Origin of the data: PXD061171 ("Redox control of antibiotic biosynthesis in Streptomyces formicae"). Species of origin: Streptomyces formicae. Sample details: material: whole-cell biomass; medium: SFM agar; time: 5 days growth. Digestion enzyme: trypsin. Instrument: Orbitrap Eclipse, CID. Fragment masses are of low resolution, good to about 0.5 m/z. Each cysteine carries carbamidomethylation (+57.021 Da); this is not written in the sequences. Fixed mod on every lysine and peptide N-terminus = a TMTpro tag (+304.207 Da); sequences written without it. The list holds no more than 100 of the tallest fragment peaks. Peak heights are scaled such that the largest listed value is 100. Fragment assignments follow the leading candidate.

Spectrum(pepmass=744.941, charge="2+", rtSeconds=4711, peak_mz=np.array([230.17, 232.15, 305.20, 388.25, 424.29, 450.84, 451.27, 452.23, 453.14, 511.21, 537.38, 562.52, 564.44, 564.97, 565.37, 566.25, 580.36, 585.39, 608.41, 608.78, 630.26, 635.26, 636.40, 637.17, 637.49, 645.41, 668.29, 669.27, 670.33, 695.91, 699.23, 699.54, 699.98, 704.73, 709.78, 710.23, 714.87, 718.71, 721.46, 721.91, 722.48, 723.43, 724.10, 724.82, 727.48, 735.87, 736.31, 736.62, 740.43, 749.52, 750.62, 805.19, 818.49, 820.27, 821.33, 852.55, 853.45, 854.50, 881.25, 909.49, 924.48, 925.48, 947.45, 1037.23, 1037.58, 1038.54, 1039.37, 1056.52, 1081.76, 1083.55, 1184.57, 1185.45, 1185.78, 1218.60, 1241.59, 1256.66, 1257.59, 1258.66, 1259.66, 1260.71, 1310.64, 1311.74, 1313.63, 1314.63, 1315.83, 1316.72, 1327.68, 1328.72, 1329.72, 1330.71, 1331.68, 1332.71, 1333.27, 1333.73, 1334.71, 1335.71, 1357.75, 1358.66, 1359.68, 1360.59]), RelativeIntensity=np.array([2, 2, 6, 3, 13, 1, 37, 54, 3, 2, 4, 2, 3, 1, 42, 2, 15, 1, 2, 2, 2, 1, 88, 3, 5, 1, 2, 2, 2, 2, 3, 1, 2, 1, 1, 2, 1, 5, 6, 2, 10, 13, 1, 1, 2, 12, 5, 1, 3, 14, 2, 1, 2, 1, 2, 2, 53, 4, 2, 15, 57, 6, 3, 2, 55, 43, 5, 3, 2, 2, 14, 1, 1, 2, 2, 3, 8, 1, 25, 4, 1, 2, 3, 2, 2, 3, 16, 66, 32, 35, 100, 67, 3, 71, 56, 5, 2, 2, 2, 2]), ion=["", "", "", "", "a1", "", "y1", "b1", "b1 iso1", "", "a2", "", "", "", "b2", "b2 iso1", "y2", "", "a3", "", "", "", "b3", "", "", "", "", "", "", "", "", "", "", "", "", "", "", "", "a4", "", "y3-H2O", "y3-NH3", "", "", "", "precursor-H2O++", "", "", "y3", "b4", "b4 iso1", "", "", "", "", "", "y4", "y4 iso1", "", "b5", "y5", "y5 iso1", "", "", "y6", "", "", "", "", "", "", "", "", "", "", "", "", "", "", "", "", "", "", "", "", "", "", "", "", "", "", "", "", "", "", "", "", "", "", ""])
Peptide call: FLAICEK (confidence 99%)
Mods: only the fixed ones
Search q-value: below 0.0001
Neutral mass: 1487.867 Da
Order not shown by the fragments: none